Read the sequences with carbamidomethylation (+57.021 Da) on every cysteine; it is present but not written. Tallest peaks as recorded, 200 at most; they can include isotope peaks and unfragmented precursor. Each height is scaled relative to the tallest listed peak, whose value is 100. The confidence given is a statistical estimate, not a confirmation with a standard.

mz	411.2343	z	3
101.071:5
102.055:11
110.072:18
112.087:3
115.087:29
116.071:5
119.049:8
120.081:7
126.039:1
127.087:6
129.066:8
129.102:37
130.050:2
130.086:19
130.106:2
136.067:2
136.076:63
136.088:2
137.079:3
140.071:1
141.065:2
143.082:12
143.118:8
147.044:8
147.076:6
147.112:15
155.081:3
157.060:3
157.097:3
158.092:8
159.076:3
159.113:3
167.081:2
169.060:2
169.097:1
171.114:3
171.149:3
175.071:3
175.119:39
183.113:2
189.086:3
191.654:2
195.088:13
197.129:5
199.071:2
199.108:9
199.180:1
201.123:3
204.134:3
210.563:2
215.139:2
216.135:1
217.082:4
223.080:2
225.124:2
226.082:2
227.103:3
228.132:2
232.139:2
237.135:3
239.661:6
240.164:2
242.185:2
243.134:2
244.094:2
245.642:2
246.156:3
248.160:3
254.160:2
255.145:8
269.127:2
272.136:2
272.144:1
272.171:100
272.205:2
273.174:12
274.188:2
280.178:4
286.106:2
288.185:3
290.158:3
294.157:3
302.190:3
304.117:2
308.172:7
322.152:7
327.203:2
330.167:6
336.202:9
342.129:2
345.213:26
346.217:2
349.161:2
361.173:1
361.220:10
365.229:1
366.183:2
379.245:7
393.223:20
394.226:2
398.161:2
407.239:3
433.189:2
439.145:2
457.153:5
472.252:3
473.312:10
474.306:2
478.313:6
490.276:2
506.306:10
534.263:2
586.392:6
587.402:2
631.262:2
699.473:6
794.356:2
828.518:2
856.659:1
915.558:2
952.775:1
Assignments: 102.055 immonium E, 115.087 a2, 116.071 y2-NH3++, 129.102 y1-H2O, 130.086 y1-NH3, 130.106 y1-H2O isotope, 143.082 b2, 147.112 y1, 248.160 y2, 327.203 y3-H2O, 345.213 y3, 346.217 y3 isotope, 473.312 y4, 586.392 y5, 699.473 y6, 828.518 y7, 915.558 y8
Sequence: AASSSELLKPTK (99%)
PTMs: none
Molecular formula: C53H94N14O19
Calculated mass: 1230.6820 Da
Matched intensity: 24%
Protein: Hyaluronan/mRNA-binding protein domain-containing protein (PHATRDRAFT_40626, B7GBL5)
Protein's organism: Phaeodactylum tricornutum
Order not shown by the fragments: none

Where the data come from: This one is from Phaeodactylum tricornutum. Recorded for this sample: strain: Pt1 CCMP2561; material: cells; time: 7 days. Enzyme used for proteolysis: trypsin. Recorded with HCD fragmentation (instrument: Q Exactive HF).